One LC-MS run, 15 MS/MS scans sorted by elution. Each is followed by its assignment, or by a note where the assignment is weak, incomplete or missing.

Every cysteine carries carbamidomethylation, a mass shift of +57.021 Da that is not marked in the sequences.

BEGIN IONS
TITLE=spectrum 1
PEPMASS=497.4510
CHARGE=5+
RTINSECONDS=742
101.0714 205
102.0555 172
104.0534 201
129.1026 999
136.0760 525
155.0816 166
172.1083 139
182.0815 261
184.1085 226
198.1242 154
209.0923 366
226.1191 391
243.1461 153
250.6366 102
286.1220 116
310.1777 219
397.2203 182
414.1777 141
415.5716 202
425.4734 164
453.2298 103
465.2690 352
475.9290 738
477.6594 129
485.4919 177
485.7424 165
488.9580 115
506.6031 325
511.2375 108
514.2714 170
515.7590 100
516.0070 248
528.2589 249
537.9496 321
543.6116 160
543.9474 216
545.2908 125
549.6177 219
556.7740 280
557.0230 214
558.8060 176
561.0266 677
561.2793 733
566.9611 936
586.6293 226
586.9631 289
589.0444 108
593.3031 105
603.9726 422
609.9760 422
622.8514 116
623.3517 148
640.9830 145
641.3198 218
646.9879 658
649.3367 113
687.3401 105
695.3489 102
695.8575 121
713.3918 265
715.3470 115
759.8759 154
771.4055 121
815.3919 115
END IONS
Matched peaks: Q immonium (101.0714); E immonium (102.0555); M immonium (104.0534); Y immonium (136.0760); y1 (182.0815); b2-17 (226.1191); b2 (243.1461); internal-PGM (286.1220); y2 (310.1777); b4 (397.2203); internal-PGMQ (414.1777); y11(3+) (475.9290); b5-17 (511.2375); y12(3+) (514.2714); b5 (528.2589); y13(3+) (537.9496); y14(3+) (566.9611); y15(3+) (609.9760); y10(2+) (649.3367); y11(2+) (713.3918); y18(3+) (715.3470)
Matches:
* NKPGMQESADKPTRRENPHKY	very strong
Chemical formula: C104H167N35O34S
Share of listed intensity explained: 37%
Backbone bonds with an ion: 12 of 20
Protein: Protein SCAI (SCAI, Q8N9R8)

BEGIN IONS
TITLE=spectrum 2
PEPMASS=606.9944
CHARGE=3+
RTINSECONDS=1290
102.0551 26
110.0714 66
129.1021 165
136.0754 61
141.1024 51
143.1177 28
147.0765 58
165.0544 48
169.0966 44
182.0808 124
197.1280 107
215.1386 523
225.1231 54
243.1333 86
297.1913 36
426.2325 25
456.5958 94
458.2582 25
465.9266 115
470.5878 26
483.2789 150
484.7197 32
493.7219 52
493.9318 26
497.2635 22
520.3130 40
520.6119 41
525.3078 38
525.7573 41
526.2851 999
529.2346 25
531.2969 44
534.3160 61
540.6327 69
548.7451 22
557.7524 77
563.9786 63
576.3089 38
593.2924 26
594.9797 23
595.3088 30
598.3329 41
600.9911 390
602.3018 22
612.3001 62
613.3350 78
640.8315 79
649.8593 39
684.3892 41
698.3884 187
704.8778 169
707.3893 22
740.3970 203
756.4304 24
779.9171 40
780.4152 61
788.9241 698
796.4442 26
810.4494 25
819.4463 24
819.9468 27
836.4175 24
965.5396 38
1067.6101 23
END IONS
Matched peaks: a1 (102.0551); Y immonium (136.0754); internal-PA-28 (141.1024); internal-PA (169.0966); y1 (182.0808); a2 (215.1386); b2-18 (225.1231); b2 (243.1333); internal-PAK (297.1913); internal-PAKE (426.2325); y8(2+) (483.2789); y13(3+) (493.9318); y14(3+) (526.2851); y15(3+) (563.9786); y10(2+) (576.3089); precursor-18(3+) (600.9911); internal-PAKEAD (612.3001); y11(2+) (640.8315); y12(2+) (704.8778); y13(2+) (740.3970); y14-18(2+) (779.9171); y14-17(2+) (780.4152); y14(2+) (788.9241); b15-18(2+) (810.4494); b15(2+) (819.4463); b15(2+) isotope (819.9468); b8-18 (836.4175)
Matches:
* ELPAKEADKNRSKGIY	strong
Chemical formula: C79H131N23O26
Share of listed intensity explained: 68%
Backbone bonds with an ion: 8 of 15
Protein: Plectin (PLEC, Q15149)

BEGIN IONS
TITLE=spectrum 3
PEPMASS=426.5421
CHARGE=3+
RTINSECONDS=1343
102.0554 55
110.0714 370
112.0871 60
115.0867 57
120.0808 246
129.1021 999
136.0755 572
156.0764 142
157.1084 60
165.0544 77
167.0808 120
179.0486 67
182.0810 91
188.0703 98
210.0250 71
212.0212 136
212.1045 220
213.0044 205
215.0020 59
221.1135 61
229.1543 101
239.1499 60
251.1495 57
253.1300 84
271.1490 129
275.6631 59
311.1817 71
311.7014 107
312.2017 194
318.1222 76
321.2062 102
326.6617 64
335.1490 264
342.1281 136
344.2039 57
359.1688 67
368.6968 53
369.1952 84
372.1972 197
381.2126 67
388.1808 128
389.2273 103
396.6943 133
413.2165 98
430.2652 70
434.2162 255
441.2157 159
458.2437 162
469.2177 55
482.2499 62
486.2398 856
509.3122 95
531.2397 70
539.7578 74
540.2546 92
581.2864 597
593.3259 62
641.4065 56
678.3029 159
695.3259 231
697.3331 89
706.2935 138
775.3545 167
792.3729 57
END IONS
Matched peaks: R-17 immonium (112.0871); F immonium (120.0808); y1 (179.0486); b2 (271.1490); y2-17 (318.1222); y2 (335.1490); a3 (344.2039); internal-PNF (359.1688); b3 (372.1972); y6-17(2+) (388.1808); y6(2+) (396.6943); y3 (434.2162); a4 (458.2437); b4-17 (469.2177); b4 (486.2398); y4 (581.2864); y5-17 (678.3029); y5 (695.3259); b6 (697.3331); y6-17 (775.3545); y6 (792.3729)
Matches:
* RNTNPNFVRC	very strong
Chemical formula: C52H84N20O16S
Share of listed intensity explained: 42%
Backbone bonds with an ion: 8 of 9

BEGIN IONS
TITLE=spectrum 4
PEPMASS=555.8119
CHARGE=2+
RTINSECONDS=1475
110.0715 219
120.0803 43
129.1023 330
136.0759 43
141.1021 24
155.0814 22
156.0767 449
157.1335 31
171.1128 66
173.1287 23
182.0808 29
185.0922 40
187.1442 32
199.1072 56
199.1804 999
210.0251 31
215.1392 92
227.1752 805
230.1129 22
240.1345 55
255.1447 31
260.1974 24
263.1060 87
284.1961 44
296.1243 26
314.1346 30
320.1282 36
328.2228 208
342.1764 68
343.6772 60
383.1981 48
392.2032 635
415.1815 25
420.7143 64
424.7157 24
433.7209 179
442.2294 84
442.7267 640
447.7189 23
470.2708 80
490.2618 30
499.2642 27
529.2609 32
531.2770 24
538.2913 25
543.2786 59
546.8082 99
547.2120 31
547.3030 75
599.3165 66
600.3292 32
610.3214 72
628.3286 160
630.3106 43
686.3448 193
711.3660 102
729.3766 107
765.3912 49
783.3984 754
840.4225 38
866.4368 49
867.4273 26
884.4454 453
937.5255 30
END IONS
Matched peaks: H immonium (110.0715); y1 (156.0767); internal-TP-28 (171.1128); internal-PS (185.0922); internal-IT-28 (187.1442); internal-TP (199.1072); a2 (199.1804); internal-IT (215.1392); b2 (227.1752); y2 (255.1447); internal-PSE-18 (296.1243); internal-PSE (314.1346); b3 (328.2228); y3 (342.1764); y6(2+) (343.6772); y7-18(2+) (383.1981); y7(2+) (392.2032); internal-TPSE (415.1815); y8-18(2+) (433.7209); internal-PSEK (442.2294); y8(2+) (442.7267); y4 (470.2708); y9-18(2+) (490.2618); y9(2+) (499.2642); internal-PSEKS (529.2609); precursor-18(2+) (546.8082); precursor-17(2+) (547.3030); y5 (599.3165); internal-PSEKSV (628.3286); y6 (686.3448); y7-18 (765.3912); y7 (783.3984); y8-18 (866.4368); y8-17 (867.4273); y8 (884.4454); b9-18 (937.5255)
Matches:
* LITPSEKSVH	very strong
Chemical formula: C49H83N13O16
Share of listed intensity explained: 82%
Backbone bonds with an ion: 9 of 9
Protein: Syntaxin-binding protein 1 (STXBP1, P61764)

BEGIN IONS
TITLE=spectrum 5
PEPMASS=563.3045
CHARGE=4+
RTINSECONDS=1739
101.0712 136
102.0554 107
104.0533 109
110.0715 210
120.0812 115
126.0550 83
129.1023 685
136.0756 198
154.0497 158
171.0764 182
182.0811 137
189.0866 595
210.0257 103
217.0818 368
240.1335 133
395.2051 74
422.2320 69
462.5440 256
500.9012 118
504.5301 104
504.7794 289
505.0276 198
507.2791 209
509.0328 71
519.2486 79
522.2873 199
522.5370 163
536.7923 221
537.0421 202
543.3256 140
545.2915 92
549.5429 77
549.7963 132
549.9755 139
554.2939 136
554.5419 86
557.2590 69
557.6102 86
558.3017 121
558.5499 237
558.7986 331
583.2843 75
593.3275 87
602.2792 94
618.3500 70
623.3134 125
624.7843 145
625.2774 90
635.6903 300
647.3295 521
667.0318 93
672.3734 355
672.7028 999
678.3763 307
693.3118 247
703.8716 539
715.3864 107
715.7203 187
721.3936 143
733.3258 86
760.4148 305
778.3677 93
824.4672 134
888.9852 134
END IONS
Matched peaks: Q immonium (101.0712); E immonium (102.0554); Y immonium (136.0756); y1 (182.0811); a2 (189.0866); b2 (217.0818); y3 (395.2051); b7(2+) (422.2320); y12(3+) (507.2791); y16(4+) (509.0328); y13(3+) (549.9755); precursor-18(4+) (558.5499); precursor-17(4+) (558.7986); y9(2+) (583.2843); b5 (602.2792); y5 (623.3134); y15(3+) (635.6903); y10(2+) (647.3295); y16(3+) (678.3763); y11(2+) (703.8716); y17(3+) (721.3936); y12(2+) (760.4148); y13(2+) (824.4672); y14(2+) (888.9852)
Matches:
* SEQKEKLIKRQEELDRGY picked at isotope +1	very strong
Chemical formula: C96H161N29O33
Share of listed intensity explained: 43%
Backbone bonds with an ion: 12 of 17
Protein: Structural maintenance of chromosomes protein 3 (SMC3, Q9UQE7)

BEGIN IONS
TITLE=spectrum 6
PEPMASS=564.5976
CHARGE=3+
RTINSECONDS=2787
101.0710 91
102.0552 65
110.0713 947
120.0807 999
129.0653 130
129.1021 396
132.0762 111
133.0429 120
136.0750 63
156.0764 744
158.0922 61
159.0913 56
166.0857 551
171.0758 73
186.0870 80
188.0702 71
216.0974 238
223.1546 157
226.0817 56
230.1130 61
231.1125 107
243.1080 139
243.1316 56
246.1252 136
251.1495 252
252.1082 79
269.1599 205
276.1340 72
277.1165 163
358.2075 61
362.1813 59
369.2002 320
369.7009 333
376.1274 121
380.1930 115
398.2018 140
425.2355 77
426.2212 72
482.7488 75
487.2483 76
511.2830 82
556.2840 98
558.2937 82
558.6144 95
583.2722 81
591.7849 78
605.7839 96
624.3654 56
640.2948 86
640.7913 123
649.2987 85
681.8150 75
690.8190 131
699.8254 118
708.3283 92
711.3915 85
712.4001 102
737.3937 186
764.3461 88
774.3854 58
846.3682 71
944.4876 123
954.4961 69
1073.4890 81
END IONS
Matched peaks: Q immonium (101.0710); H immonium (110.0713); F immonium (120.0807); C(cam) immonium (133.0429); y1 (166.0857); b2 (216.0974); y2-18 (276.1340); y2-17 (277.1165); b3 (376.1274); b10(2+) (605.7839); b11-18(2+) (640.2948); b11-17(2+) (640.7913); b11(2+) (649.2987); b12-18(2+) (690.8190); b12(2+) (699.8254); b7 (846.3682)
Matches:
* TNCIKNDLNHSTQF	very strong
Chemical formula: C70H110N22O25S
Share of listed intensity explained: 40%
Backbone bonds with an ion: 7 of 13
Protein: AP-1 complex subunit gamma-1 (AP1G1, O43747)

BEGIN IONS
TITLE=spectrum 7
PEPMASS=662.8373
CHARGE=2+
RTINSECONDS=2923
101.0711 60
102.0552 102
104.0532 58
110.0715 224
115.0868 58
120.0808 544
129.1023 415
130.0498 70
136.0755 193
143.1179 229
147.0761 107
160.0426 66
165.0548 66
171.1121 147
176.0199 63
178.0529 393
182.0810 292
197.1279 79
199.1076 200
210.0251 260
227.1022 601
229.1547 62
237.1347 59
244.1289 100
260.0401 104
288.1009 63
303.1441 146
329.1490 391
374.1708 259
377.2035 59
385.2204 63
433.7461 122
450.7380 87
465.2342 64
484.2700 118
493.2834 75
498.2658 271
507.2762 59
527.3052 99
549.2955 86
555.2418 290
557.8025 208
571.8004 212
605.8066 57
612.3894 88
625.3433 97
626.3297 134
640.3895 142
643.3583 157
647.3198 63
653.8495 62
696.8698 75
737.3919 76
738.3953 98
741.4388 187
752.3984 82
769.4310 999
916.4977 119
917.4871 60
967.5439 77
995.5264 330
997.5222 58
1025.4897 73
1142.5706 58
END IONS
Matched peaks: Q immonium (101.0711); E immonium (102.0552); F immonium (120.0808); Y immonium (136.0755); y1 (182.0810); y2 (329.1490); internal-PEF (374.1708); b6(2+) (385.2204); b7(2+) (433.7461); b8(2+) (498.2658); b4 (527.3052); y4 (555.2418); b9(2+) (571.8004); a5 (612.3894); b5 (640.3895); a6 (741.4388); b6-17 (752.3984); b6 (769.4310); b8 (995.5264)
Matches:
* RNKQLEPEFY picked at isotope +1	very strong
Chemical formula: C60H90N16O18
Share of listed intensity explained: 46%
Backbone bonds with an ion: 6 of 9
Protein: Ral GTPase-activating protein subunit beta (RALGAPB, Q86X10)

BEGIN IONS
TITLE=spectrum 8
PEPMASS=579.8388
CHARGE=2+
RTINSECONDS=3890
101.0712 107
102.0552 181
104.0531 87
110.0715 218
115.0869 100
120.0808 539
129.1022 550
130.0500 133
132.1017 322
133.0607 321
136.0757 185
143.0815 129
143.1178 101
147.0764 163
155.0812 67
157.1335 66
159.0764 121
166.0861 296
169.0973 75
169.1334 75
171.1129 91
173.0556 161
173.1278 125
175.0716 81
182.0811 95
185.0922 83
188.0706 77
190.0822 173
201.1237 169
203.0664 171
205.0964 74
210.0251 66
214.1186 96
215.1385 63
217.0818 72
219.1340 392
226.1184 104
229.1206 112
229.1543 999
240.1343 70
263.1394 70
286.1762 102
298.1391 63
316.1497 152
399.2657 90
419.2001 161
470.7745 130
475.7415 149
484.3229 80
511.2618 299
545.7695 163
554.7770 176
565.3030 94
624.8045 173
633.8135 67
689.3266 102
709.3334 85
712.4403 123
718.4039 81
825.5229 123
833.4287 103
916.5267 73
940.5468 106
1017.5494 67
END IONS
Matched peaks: E immonium (102.0552); y1 (132.1017); y2-18 (201.1237); y2 (219.1340); b2-17 (226.1184); y3-18 (316.1497); b8(2+) (470.7745); b4 (484.3229); b6 (712.4403); b7 (825.5229); y8 (916.5267); b8 (940.5468)
Matches:
* NKKIEVLDSL	strong
Chemical formula: C51H91N13O17
Share of listed intensity explained: 20%
Backbone bonds with an ion: 6 of 9
Protein: Mitofusin-2 (MFN2, O95140)

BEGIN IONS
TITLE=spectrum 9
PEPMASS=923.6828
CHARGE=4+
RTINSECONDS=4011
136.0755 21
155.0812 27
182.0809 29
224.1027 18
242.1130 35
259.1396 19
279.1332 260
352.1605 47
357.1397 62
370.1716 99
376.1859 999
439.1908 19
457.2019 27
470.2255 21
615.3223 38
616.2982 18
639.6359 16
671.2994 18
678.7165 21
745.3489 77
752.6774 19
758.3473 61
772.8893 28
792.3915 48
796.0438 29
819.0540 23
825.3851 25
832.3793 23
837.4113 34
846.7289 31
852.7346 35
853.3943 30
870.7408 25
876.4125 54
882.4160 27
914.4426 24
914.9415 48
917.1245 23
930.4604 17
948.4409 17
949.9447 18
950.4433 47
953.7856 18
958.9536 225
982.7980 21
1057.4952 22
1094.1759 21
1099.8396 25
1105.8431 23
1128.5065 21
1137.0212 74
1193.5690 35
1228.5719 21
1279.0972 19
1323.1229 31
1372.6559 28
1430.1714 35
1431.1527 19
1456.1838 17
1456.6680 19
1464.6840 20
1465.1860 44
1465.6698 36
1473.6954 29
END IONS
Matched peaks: Y immonium (136.0755); internal-PG (155.0812); y1 (182.0809); internal-PGS-18 (224.1027); internal-PGS (242.1130); y2 (279.1332); internal-PGSD (357.1397); internal-PGSQ (370.1716); y3 (376.1859); internal-PGSDL (470.2255); b5 (615.3223); b18(3+) (639.6359); y7 (745.3489); b22(3+) (758.3473); b14(2+) (772.8893); b23(3+) (796.0438); y8 (832.3793); b15(2+) (837.4113); b26(3+) (882.4160); b18-18(2+) (949.9447); b18-17(2+) (950.4433); b28(3+) (953.7856); b18(2+) (958.9536); b29(3+) (982.7980); b33(3+) (1105.8431); b22-17(2+) (1128.5065); b22(2+) (1137.0212); b23(2+) (1193.5690); b24-17(2+) (1228.5719); b25-17(2+) (1279.0972); b26(2+) (1323.1229); b27(2+) (1372.6559); b28(2+) (1430.1714); b29-18(2+) (1464.6840); b29-17(2+) (1465.1860); b29(2+) (1473.6954)
Matches:
* QRKSDGENSRTVSVEGDAPGSDLSTAVDSPGSQPPY picked at isotope +1	strong
Chemical formula: C151H240N46O62
Share of listed intensity explained: 78%
Backbone bonds with an ion: 13 of 35
Protein: IQ motif and SEC7 domain-containing protein 2 (IQSEC2, Q5JU85)

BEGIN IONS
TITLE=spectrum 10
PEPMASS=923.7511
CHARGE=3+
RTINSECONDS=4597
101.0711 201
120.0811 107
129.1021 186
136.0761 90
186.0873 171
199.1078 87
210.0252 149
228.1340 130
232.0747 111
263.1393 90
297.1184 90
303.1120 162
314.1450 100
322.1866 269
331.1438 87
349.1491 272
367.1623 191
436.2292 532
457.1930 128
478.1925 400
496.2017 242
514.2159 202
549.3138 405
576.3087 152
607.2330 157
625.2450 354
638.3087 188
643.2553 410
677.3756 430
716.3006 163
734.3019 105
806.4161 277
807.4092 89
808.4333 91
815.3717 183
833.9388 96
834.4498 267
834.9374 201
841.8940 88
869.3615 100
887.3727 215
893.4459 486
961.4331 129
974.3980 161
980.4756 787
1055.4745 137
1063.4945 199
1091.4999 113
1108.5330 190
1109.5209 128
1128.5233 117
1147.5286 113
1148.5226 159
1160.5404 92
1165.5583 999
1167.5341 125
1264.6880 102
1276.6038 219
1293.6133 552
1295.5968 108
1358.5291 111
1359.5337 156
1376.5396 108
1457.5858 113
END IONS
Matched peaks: Q immonium (101.0711); F immonium (120.0811); internal-QG (186.0873); internal-PT (199.1078); internal-VQ (228.1340); internal-QGQ (314.1450); y2 (322.1866); b4-18 (367.1623); y3 (436.2292); internal-PTEE (457.1930); b5-18 (496.2017); b5 (514.2159); y4 (549.3138); b6-18 (625.2450); y11-18(2+) (638.3087); b6 (643.2553); y5 (677.3756); y6 (806.4161); b8-18 (869.3615); b8 (887.3727); y7 (893.4459); b9 (974.3980); y8 (980.4756); y21(2+) (1063.4945); y9-17 (1091.4999); y9 (1108.5330); y10-17 (1148.5226); y10 (1165.5583); y11 (1293.6133)
Matches:
* EGPTEEPFSSGGGGSVQGQSSEQLNRF picked at isotope +1	very strong
Chemical formula: C115H174N34O46
Share of listed intensity explained: 63%
Backbone bonds with an ion: 14 of 26
Protein: Mitochondrial outer membrane protein SLC25A46 (SLC25A46, Q96AG3)

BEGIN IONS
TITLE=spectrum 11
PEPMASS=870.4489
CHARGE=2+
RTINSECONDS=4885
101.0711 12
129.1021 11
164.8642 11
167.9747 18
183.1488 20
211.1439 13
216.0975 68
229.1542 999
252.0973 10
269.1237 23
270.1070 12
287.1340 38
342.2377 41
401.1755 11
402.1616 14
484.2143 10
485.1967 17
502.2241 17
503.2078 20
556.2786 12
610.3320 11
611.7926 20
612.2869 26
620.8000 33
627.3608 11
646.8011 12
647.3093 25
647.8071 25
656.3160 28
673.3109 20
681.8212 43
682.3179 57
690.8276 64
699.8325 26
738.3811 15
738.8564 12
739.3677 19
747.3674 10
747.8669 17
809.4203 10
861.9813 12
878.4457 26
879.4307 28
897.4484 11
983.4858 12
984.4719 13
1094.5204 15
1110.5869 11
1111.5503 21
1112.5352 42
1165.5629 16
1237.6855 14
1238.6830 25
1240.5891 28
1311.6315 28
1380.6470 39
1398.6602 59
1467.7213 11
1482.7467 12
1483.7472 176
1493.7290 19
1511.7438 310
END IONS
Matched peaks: Q immonium (101.0711); y2-18 (211.1439); b2 (216.0975); y2 (229.1542); b3-18 (269.1237); b3-17 (270.1070); b3 (287.1340); y3 (342.2377); b4 (401.1755); b5-18 (484.2143); b5-17 (485.1967); b5 (502.2241); b10(2+) (556.2786); internal-PDRLQ (610.3320); b11-18(2+) (611.7926); b11-17(2+) (612.2869); b11(2+) (620.8000); b12-18(2+) (647.3093); b12-17(2+) (647.8071); b12(2+) (656.3160); b13-18(2+) (690.8276); b13(2+) (699.8325); internal-PDRLQQ(deam) (739.3677); b14-18(2+) (747.3674); b14-17(2+) (747.8669); b9 (983.4858); b10-17 (1094.5204); b10 (1111.5503); y11 (1238.6830); b11 (1240.5891); b12 (1311.6315); b13-18 (1380.6470); b13 (1398.6602); a14 (1483.7472); b14-18 (1493.7290); b14 (1511.7438)
Matches:
* TNANTPDRLQQ(deam)ASLPL	weak
* TNAN(deam)TPDRLQQASLPL	very weak
* TNANTPDRLQ(deam)QASLPL	very weak
These differ only in where the modification sits.
Protein: Chymotrypsinogen A (P00766)

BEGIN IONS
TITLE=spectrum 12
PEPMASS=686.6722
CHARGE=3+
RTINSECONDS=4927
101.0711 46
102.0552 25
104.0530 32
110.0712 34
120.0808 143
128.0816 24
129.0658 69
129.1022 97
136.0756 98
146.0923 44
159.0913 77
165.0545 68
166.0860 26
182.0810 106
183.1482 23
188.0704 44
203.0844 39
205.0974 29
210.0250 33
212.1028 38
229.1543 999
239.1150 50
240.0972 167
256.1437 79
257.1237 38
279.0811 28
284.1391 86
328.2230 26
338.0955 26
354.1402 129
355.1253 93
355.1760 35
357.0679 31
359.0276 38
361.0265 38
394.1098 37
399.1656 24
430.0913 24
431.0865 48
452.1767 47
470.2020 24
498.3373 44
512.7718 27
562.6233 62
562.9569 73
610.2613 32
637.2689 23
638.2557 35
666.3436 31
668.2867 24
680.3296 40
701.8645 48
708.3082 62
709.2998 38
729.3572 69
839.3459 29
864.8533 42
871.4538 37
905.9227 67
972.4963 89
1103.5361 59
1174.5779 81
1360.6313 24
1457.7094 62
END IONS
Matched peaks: a1 (101.0711); E immonium (102.0552); M immonium (104.0530); W immonium (159.0913); internal-AM (203.0844); y2 (229.1543); b2-18 (239.1150); b2-17 (240.0972); internal-PW-28 (256.1437); b2 (257.1237); internal-PW (284.1391); y3 (328.2230); b3-18 (354.1402); b3-17 (355.1253); internal-PWA (355.1760); internal-DPW (399.1656); b4-17 (452.1767); internal-DPWA (470.2020); y15(3+) (562.6233); y15(3+) isotope (562.9569); b5-18 (637.2689); b5-17 (638.2557); y12(2+) (666.3436); precursor-18(3+) (680.3296); y13(2+) (701.8645); b6-18 (708.3082); b7-18 (839.3459); b16-18(2+) (905.9227)
Matches:
* QQDPWAMTDEEKAKAVPL picked at isotope +1	strong
Chemical formula: C90H141N23O30S
Share of listed intensity explained: 58%
Backbone bonds with an ion: 6 of 17
Protein: AH receptor-interacting protein (AIP, O00170)

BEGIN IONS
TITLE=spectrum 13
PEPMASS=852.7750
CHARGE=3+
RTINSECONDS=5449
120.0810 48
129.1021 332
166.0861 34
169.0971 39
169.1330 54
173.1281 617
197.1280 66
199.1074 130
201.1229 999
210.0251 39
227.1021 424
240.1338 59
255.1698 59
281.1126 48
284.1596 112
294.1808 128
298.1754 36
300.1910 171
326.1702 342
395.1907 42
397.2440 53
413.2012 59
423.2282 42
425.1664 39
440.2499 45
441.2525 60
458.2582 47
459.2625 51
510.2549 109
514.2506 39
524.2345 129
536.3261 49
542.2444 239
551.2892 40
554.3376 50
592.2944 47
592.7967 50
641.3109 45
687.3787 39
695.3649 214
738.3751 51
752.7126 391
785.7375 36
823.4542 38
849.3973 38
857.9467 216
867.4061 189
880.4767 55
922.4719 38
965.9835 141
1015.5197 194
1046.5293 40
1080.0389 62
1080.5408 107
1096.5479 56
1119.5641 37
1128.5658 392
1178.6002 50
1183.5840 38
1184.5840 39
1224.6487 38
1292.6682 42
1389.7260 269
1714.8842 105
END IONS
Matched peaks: F immonium (120.0810); y1 (166.0861); internal-VP-28 (169.1330); a2 (173.1281); internal-VP (197.1280); internal-PE-28 (199.1074); b2 (201.1229); internal-PE (227.1021); y2 (294.1808); b3 (300.1910); internal-VPE (326.1702); b4 (397.2440); internal-PEVS (413.2012); y4 (510.2549); internal-PEVSE (542.2444); y5-17 (592.2944); y12(2+) (695.3649); y20(3+) (752.7126); y21(3+) (785.7375); y7 (823.4542); y15(2+) (857.9467); y16(2+) (922.4719); y17(2+) (965.9835); y18(2+) (1015.5197); y19(2+) (1080.0389); y19(2+) isotope (1080.5408); y20-18(2+) (1119.5641); y20(2+) (1128.5658); y10-17 (1178.6002); y11 (1292.6682); y12 (1389.7260); y15 (1714.8842)
Matches:
* SIVPEVSEPVEPPKEDLTVSEKF picked at isotope +1	very strong
Chemical formula: C115H183N25O40
Share of listed intensity explained: 74%
Backbone bonds with an ion: 13 of 22
Protein: GRAM domain-containing protein 4 (GRAMD4, Q6IC98)

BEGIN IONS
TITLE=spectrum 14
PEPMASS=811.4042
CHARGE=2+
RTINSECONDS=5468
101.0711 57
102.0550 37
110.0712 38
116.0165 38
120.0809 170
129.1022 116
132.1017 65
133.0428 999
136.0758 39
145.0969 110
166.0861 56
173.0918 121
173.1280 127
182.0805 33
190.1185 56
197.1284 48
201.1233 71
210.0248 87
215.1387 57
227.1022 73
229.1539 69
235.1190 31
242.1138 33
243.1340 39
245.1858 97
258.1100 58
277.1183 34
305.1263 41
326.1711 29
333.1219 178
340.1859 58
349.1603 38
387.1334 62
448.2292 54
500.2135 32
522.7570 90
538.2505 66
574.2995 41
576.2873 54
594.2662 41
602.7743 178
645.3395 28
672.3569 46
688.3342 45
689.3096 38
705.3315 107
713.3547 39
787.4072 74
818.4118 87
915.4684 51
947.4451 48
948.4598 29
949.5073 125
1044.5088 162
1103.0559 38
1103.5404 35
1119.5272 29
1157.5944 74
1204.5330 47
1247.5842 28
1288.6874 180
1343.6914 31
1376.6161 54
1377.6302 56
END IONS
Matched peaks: Q immonium (101.0711); E immonium (102.0550); H immonium (110.0712); y1 (132.1017); C(cam) immonium (133.0428); a2 (145.0969); b2 (173.0918); y2 (245.1858); a3 (305.1263); b3 (333.1219); internal-PEL (340.1859); internal-PHN (349.1603); internal-CPE (387.1334); internal-PHNV (448.2292); internal-CPEL (500.2135); internal-PELPH (574.2995); internal-PHNVQ (576.2873); internal-PHNVQE (705.3315); y8 (949.5073); b10 (1119.5272); b11 (1247.5842); y11 (1288.6874); b12 (1376.6161); b12 isotope (1377.6302)
Matches:
* TACPELPHNVQEIL picked at isotope +1	very strong
Chemical formula: C70H113N19O23S
Share of listed intensity explained: 51%
Backbone bonds with an ion: 7 of 13
Protein: TBC1 domain family member 17 (TBC1D17, Q9HA65)

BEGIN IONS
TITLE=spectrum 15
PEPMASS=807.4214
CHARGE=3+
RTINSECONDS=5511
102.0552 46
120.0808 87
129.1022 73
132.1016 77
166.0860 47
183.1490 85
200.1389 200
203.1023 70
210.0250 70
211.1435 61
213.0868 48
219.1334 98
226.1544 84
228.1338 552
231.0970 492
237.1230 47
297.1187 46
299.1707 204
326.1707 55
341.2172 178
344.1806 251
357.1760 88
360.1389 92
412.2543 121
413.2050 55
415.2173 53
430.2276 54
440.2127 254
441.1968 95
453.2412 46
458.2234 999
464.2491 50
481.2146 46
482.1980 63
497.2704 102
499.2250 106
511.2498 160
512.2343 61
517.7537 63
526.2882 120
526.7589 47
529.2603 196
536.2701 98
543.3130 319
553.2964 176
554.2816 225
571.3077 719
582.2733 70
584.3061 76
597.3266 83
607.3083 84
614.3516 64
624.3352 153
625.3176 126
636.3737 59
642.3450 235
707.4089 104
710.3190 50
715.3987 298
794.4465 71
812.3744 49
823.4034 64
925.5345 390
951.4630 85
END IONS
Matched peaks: E immonium (102.0552); y1 (132.1016); y2 (219.1334); b3-17 (297.1187); b5-18 (481.2146); b5-17 (482.1980); b5 (499.2250); b7 (710.3190); y7 (715.3987); b8 (823.4034); y9 (925.5345); b9 (951.4630)
Matches:
* QQGANPNLQTEEALPLPKEAASL picked at isotope +1	strong
Chemical formula: C104H171N29O37
Share of listed intensity explained: 15%
Backbone bonds with an ion: 8 of 22
Protein: Rabankyrin-5 (ANKFY1, Q9P2R3)

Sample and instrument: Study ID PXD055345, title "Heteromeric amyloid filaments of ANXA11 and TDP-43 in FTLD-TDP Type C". Biological source: Homo sapiens. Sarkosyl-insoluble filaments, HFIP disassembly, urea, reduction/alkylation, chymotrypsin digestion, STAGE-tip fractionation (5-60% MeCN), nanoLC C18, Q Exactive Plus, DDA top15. Enzyme: chymotrypsin. Spectra were recorded on Q Exactive Plus using HCD fragmentation.